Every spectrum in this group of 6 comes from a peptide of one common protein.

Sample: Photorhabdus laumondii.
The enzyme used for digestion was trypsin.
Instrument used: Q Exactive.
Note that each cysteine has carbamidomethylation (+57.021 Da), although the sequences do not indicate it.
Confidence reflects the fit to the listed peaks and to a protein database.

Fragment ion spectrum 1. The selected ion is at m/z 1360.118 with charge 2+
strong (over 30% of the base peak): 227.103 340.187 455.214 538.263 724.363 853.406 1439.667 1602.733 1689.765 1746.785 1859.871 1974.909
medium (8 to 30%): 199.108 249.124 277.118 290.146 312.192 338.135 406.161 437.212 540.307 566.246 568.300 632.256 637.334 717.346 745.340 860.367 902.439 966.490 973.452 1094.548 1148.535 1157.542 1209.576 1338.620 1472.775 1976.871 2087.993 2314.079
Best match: FEEPEIDLGSYTEDQIESVTFDR
Confidence: 0.99
Ion assignments: 199.108 is internal-EP-CO; 227.103 is internal-EP; 249.124 is a2+; 277.118 is b2+; 290.146 is y2+; 340.187 is internal-PEI; 406.161 is b3+; 437.212 is y3+; 455.214 is internal-PEID; 538.263 is y4+; 568.300 is internal-PEIDL; 632.256 is b5+; 637.334 is y5+; 717.346 is a6+; 724.363 is y6+; 745.340 is b6+; 853.406 is y7+; 860.367 is b7+; 966.490 is y8+; 973.452 is b8+; 1094.548 is y9+; 1148.535 is y20-H2O++; 1157.542 is y20++; 1209.576 is y10+; 1338.620 is y11+; 1439.667 is y12+; 1602.733 is y13+; 1689.765 is y14+; 1746.785 is y15+; 1859.871 is y16+; 1974.909 is y17+; 2087.993 is y18+; 2314.079 is y20+

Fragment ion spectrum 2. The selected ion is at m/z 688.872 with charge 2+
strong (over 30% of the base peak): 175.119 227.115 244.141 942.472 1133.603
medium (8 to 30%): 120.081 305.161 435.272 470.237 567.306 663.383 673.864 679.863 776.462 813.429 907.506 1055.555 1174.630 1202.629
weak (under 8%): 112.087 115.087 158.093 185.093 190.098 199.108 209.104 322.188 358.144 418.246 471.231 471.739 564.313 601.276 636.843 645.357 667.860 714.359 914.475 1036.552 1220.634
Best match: SRPEMLVELFR
Confidence: 0.99
Ion assignments: 112.087 is imm. R-NH3; 120.081 is imm. F; 158.093 is y1-NH3+; 175.119 is y1+; 227.115 is b2-NH3+; 244.141 is b2+; 305.161 is y2-NH3+; 322.188 is y2+; 358.144 is internal-PEM; 418.246 is y3-NH3+; 435.272 is y3+; 470.237 is b4+; 471.231 is internal-PEML; 471.739 is b8++; 564.313 is y4+; 567.306 is y9++; 601.276 is b5+; 636.843 is y10-NH3++; 645.357 is y10++; 663.383 is y5+; 679.863 is prec-H2O++; 714.359 is b6+; 776.462 is y6+; 813.429 is b7+; 907.506 is y7+; 914.475 is a8+; 942.472 is b8+; 1036.552 is y8+; 1055.555 is b9+; 1133.603 is y9+; 1174.630 is a10+; 1202.629 is b10+

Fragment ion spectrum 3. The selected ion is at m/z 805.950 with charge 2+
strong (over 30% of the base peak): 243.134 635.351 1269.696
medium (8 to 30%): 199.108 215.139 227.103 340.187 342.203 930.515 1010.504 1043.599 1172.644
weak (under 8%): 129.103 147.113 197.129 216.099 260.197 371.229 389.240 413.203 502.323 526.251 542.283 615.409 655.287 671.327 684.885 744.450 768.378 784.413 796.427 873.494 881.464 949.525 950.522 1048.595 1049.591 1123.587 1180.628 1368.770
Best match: IEVPEIGEELIEIK
Confidence: 0.99
Ion assignments: 129.103 is y1-H2O+; 147.113 is y1+; 197.129 is internal-VP; 199.108 is internal-PE-CO; 215.139 is a2+; 227.103 is internal-PE; 243.134 is b2+; 260.197 is y2+; 340.187 is internal-PEI; 342.203 is b3+; 371.229 is y3-H2O+; 389.240 is y3+; 502.323 is y4+; 526.251 is internal-PEIGE; 615.409 is y5+; 635.351 is y11++; 655.287 is internal-PEIGEE; 684.885 is y12++; 744.450 is y6+; 873.494 is y7+; 930.515 is y8+; 1043.599 is y9+; 1172.644 is y10+; 1269.696 is y11+; 1368.770 is y12+

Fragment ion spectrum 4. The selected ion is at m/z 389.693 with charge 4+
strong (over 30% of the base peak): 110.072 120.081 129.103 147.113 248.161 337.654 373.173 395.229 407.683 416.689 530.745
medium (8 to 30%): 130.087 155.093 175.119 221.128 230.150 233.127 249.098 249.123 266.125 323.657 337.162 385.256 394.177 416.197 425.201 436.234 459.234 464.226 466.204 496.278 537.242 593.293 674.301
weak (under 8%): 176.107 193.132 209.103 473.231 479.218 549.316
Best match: HQAEAHASIDTFTK
Confidence: 0.99
Ion assignments: 110.072 is imm. H; 120.081 is imm. F; 129.103 is y1-H2O+; 130.087 is y1-NH3+; 147.113 is y1+; 209.103 is internal-AH; 221.128 is internal-TF-CO; 230.150 is y2-H2O+; 248.161 is y2+; 249.098 is b2-NH3+; 249.123 is internal-TF; 266.125 is b2+; 337.162 is b3+; 337.654 is b6++; 373.173 is b7++; 395.229 is y3+; 407.683 is b8-H2O++; 416.689 is b8++; 464.226 is b9-H2O++; 466.204 is b4+; 473.231 is b9++; 496.278 is y4+; 530.745 is b10++; 537.242 is b5+; 593.293 is y5-H2O+; 674.301 is b6+

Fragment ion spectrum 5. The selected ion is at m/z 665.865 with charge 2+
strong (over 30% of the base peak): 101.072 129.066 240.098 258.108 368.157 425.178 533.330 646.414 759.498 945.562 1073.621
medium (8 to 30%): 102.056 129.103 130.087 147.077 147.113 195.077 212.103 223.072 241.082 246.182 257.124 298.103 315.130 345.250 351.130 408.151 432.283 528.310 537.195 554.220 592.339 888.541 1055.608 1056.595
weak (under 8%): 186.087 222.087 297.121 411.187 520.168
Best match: EQQGEIITSVVK
Confidence: 0.99
Ion assignments: 101.072 is imm. Q; 102.056 is a1+; 129.103 is y1-H2O+; 130.087 is y1-NH3+; 147.113 is y1+; 186.087 is internal-QG; 240.098 is b2-H2O+; 241.082 is b2-NH3+; 246.182 is y2+; 257.124 is internal-QQ; 258.108 is b2+; 297.121 is internal-QGE-H2O; 315.130 is internal-QGE; 345.250 is y3+; 368.157 is b3-H2O+; 425.178 is b4-H2O+; 432.283 is y4+; 528.310 is y10-H2O++; 533.330 is y5+; 554.220 is b5-H2O+; 592.339 is y11-H2O++; 646.414 is y6+; 759.498 is y7+; 888.541 is y8+; 945.562 is y9+; 1055.608 is y10-H2O+; 1056.595 is y10-NH3+; 1073.621 is y10+

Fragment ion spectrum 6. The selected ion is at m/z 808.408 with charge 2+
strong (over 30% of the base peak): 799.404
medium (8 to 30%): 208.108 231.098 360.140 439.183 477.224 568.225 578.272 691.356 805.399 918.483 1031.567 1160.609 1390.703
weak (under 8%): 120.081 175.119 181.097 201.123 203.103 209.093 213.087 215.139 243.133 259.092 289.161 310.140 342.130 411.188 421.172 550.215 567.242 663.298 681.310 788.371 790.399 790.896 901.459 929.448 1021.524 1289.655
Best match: QPTEELLNLTGMNR
Confidence: 0.99
Ion assignments: 175.119 is y1+; 203.103 is internal-TE-CO; 208.108 is b2-H2O+; 209.093 is b2-NH3+; 213.087 is internal-TE-H2O; 215.139 is internal-LT; 231.098 is internal-TE; 243.133 is internal-EL; 259.092 is internal-EE; 289.161 is y2+; 310.140 is b3-NH3+; 342.130 is internal-TEE-H2O; 360.140 is internal-TEE; 439.183 is b4-NH3+; 477.224 is y4+; 567.242 is b5-H2O+; 568.225 is b5-NH3+; 578.272 is y5+; 681.310 is b6-NH3+; 691.356 is y6+; 788.371 is y7-NH3+; 799.404 is prec-H2O++; 805.399 is y7+; 901.459 is y8-NH3+; 918.483 is y8+; 1021.524 is b9-NH3+; 1031.567 is y9+; 1160.609 is y10+; 1289.655 is y11+; 1390.703 is y12+

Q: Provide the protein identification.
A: Transcription termination/antitermination protein NusA (nusA, A0A6L9JKR9).

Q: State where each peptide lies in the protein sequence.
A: FEEPEIDLGSYTEDQIESVTFDR (82-104), EQQGEIITSVVK (132-143), SRPEMLVELFR (200-210), IEVPEIGEELIEIK (211-224), HQAEAHASIDTFTK (355-368), QPTEELLNLTGMNR (436-449).

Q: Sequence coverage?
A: They account for 88 of the protein's 502 residues (18%).